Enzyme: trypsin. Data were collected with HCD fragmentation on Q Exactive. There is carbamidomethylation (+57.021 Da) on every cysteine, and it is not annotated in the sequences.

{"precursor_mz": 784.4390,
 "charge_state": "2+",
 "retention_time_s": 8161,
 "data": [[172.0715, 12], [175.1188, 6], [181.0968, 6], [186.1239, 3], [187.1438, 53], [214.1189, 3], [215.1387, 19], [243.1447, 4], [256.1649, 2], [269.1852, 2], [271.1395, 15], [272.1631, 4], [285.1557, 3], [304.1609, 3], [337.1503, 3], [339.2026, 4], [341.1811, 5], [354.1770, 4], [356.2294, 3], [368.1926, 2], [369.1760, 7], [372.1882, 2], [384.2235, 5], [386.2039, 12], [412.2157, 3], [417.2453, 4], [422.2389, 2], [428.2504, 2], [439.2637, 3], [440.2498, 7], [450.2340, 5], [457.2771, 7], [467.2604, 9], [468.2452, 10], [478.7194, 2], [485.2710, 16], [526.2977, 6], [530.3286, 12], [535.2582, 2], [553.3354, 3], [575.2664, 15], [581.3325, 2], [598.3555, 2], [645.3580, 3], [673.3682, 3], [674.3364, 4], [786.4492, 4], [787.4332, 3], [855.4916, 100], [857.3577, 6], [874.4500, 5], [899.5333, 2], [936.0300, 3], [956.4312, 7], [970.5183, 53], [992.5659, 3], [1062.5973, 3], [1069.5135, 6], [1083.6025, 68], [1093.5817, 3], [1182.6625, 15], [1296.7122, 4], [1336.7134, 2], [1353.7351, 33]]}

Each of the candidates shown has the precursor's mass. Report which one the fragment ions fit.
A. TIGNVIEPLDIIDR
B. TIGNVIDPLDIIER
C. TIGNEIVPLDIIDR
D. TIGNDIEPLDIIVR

(B)
Series b and y, matched ions: 11 for A, 17 for B, 7 for C and 7 for D.

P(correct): 99%
Annotation: 172.0715 [internal GN]; 175.1188 [y1+]; 186.1239 [internal NV-CO]; 187.1438 [a2+]; 214.1189 [internal NV]; 215.1387 [b2+]; 271.1395 [internal GNV]; 272.1631 [b3+]; 285.1557 [internal IGN]; 304.1609 [y2+]; 368.1926 [b4-H2O+]; 369.1760 [b4-NH3+]; 384.2235 [internal IGNV]; 386.2039 [b4+]; 417.2453 [y3+]; 428.2504 [y7++]; 457.2771 [a5+]; 467.2604 [b5-H2O+]; 468.2452 [b5-NH3+]; 485.2710 [b5+]; 530.3286 [y4+]; 581.3325 [b6-NH3+]; 598.3555 [b6+]; 645.3580 [y5+]; 855.4916 [y7+]; 970.5183 [y8+]; 1083.6025 [y9+]; 1182.6625 [y10+]; 1296.7122 [y11+]; 1336.7134 [y12-NH3+]; 1353.7351 [y12+]